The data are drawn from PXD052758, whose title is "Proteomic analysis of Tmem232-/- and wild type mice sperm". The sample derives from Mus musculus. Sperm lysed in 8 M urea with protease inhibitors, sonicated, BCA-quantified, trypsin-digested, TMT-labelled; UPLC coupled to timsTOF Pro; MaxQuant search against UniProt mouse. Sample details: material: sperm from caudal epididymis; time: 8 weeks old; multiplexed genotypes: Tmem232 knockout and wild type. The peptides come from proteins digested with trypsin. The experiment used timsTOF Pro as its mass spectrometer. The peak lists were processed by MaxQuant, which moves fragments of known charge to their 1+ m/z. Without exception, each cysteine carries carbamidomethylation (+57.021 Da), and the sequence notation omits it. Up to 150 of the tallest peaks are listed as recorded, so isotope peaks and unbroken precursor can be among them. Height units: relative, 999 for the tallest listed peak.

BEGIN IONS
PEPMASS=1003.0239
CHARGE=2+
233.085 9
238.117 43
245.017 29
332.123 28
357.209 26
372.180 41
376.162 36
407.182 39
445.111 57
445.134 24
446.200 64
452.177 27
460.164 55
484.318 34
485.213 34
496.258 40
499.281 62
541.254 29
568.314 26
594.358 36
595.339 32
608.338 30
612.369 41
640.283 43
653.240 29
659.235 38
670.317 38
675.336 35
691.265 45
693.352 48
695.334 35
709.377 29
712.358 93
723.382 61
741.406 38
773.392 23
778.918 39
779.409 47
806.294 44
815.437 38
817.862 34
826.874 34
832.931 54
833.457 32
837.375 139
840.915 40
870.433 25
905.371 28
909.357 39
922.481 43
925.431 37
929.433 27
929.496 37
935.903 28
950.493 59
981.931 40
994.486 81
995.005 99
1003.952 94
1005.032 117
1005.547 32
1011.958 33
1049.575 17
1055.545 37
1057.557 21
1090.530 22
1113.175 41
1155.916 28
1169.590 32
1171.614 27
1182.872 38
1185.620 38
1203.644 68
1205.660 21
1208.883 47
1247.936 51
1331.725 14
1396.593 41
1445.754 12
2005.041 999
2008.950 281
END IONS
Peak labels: 608.338 -> y5 | 950.493 -> y9 | 1049.575 -> y10 +V | 1203.644 -> y12 +PG | 1331.725 -> y13 +K | 1445.754 -> y14 +N | 723.382 -> y14++ | 1055.545 -> b10 | 1169.590 -> b12 +GG | 1185.620 -> y12-H2O | 778.918 -> y15-H2O++ | 779.409 -> y15-NH3++ | 2005.041 -> parent
Best match: MLVSENKPGVGGDLLYGQK (confidence 90%)
Mods: none; Chemical formula: C88H145N23O28S; Calculated monoisotopic mass: 2004.0350 Da; Precursor mass error: -0.9 ppm; Source protein: EF-hand domain-containing family member C2 (Efhc2, Q9D485); Residues: 34-52; Species: Mus musculus; Precursor neutral mass: 2004.033 Da